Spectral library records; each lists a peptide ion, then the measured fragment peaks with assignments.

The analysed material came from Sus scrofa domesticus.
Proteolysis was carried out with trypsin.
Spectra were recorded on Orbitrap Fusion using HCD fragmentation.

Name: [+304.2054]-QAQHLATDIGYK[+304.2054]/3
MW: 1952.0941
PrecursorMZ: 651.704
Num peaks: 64
110.072 73 immonium H
136.076 16 immonium Y
139.087 30
141.094 40
143.102 39
145.099 20
145.110 10
147.110 37
149.117 21
155.082 14
157.097 21
158.081 19
159.104 36
160.088 15
161.111 18
163.111 17
173.468 14
175.119 42
201.180 51
203.184 66
205.190 34
219.191 39
221.194 43
223.201 26
253.080 10
303.194 14
305.207 51
322.188 100 HLA internal
323.186 18
371.217 26
376.244 44
385.215 50 b4^2
418.291 14
433.266 21 b1
441.757 18 b5^2
447.283 16
451.313 62 y1
491.275 11
504.303 12 b2
508.250 11
521.318 22
549.335 10
585.313 13 b8^2
585.822 11
593.828 13
594.344 16
632.363 54 b3
639.296 11
671.400 17 y3
708.393 11
769.426 15 b4
898.539 14
899.514 11 y5
927.515 11
944.567 13
980.444 16
981.468 15
997.438 50
998.543 41
1000.552 21 y6
1001.532 11
1156.646 15
1158.656 11
1160.662 14
Match confidence: 0.99

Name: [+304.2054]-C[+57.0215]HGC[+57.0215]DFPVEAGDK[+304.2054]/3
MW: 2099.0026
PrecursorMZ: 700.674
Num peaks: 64
110.072 15 immonium H
133.043 9 immonium C(cam)
136.076 28
139.087 12
141.094 17
143.102 17
145.100 10
145.110 8
147.110 18
149.117 12
153.066 7
157.097 12
158.081 9
159.104 14
160.088 7
161.111 7
163.111 8
169.134 25
175.120 10
197.128 12
201.180 29
203.184 34
205.191 21
219.191 25
221.194 26
223.201 15
250.151 12
301.653 7 b2^2
305.207 21
323.219 9
326.171 9 PVE internal
330.162 10 b3^2
374.229 10
396.182 11
410.180 11 b4^2
420.235 18
422.186 9
451.314 59 y1
465.239 19 b1
467.692 100 b5^2
486.234 7
527.230 33
541.226 31 b6^2
562.349 7
578.304 8
589.755 12 b7^2
602.299 13 b2
623.363 21 y3
666.405 11
679.355 7
680.347 7
694.401 20 y4
707.346 47
723.426 29
823.446 16 y5
870.412 19
934.373 27 b5
953.449 11
971.458 9
1019.564 8 y7
1040.474 8
1053.455 9 a6
1081.442 15 b6
1131.488 7
Match confidence: 0.99

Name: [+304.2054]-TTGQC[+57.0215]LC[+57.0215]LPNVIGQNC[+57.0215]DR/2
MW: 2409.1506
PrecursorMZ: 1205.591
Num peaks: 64
136.076 13
138.055 26
139.087 14
141.093 20
143.100 25
145.110 14
147.110 22
149.116 13
157.097 12
159.104 12
168.064 13
173.468 29
175.119 41 y1
201.180 24
203.185 33
205.190 18
219.191 16
221.194 16
251.144 13
282.144 16
305.210 25 tag ion
344.163 17
353.183 17
362.229 19
379.202 12
388.247 32
404.280 56
406.255 18 b1
451.312 15
507.301 13 b2
516.247 18
564.221 12 y4
644.309 12
645.307 14
662.315 13
691.393 19
692.389 21 b4
749.299 39 y6
790.402 13
799.412 35
805.430 29
852.418 17 b5
862.386 19 y7
876.464 39
892.433 20
893.442 23
894.440 100
947.493 36 b6-H2O
948.509 12
1004.535 32
1117.613 25
1125.536 12 b7
1126.525 17
1172.548 62 y10
1197.575 16
1198.051 11
1207.624 15
1238.605 11 b8
1239.625 11
1286.649 14
1315.689 14
1333.680 15
1334.690 16
1447.649 12
Match confidence: 0.90

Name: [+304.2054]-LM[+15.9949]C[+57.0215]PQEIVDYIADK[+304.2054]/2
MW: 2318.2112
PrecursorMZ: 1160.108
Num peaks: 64
110.071 23
136.076 16 immonium Y
139.086 16
141.093 40
143.102 36
145.099 19
145.110 11
147.110 34
149.116 13
157.097 11
159.104 22
163.111 12
173.468 12
175.119 13
201.180 51
203.184 62
205.191 26
219.190 28
221.194 35
223.201 17
226.119 9
253.079 9
288.204 11
292.140 10
304.224 8
305.207 42
355.161 17 PQE internal
362.102 9
362.231 9
364.109 14
390.295 15 a1
418.292 69 b1
420.237 17
446.174 16
451.313 100 y1
468.250 10
501.329 26 b2-CH4SO
540.260 14
565.328 23 b2
567.327 9
570.347 9
633.362 12
637.380 25 y3
661.357 15 b3-CH4SO
682.341 8 PQEIVD internal
697.366 11 a3
725.359 22 b3
737.314 10
863.461 14
863.953 17
876.462 8
913.525 20 y5
957.995 16
1002.536 8
1015.505 21
1028.555 11 y6
1079.514 17 b6
1127.617 15 y7
1128.100 11
1128.610 27
1192.598 12 b7
1342.698 13 b9-CH4SO
1406.679 9 b9
1595.874 8
Match confidence: 0.99